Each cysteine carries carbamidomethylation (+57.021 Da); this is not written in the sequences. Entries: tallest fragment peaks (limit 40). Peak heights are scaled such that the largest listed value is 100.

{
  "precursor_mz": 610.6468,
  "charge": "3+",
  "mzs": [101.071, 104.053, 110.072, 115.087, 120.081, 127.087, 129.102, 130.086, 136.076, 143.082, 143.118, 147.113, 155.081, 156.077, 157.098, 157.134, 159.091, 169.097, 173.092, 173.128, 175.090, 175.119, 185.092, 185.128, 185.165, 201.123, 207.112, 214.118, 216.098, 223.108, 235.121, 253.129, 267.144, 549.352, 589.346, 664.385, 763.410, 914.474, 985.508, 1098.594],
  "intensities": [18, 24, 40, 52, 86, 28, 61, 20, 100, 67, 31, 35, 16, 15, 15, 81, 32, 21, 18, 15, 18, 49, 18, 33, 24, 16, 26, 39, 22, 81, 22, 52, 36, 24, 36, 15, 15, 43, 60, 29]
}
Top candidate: AAAMTASQLASYDVFKR (confidence 99%)
Chemical formula: C80H128N22O25S; Backbone bonds with an ion: 8 of 16; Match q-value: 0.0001; Protein's organism: Neurospora crassa; Precursor neutral mass: 1828.919 Da; Order not shown by the fragments: M4-Q8, S11-Y12, V14-K16
Fragment assignments: y1 (175.119); y4 (549.352); y5 (664.385); y7 (914.474); y8 (985.508); y9 (1098.594); b2 (143.082); b3 (214.118); a2 (115.087); int. TA-H2O (155.081); int. LA-CO (157.134); int. TA (173.092); int. LA (185.128); int. SQ (216.098); immonium Q (101.071); immonium M (104.053); immonium F (120.081); immonium Y (136.076)

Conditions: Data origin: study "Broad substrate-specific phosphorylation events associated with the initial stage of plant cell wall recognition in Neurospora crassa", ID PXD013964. In terms of species, the sample is from Neurospora crassa. Sample details: strain: FGSC 2489; genotype: wild type; medium: Vogel's salts, pre-grown on 2% sucrose; treatment: glucomannodextrins; dose: 2 mM; time: 2 minute. Enzyme: trypsin. Measured on Q Exactive.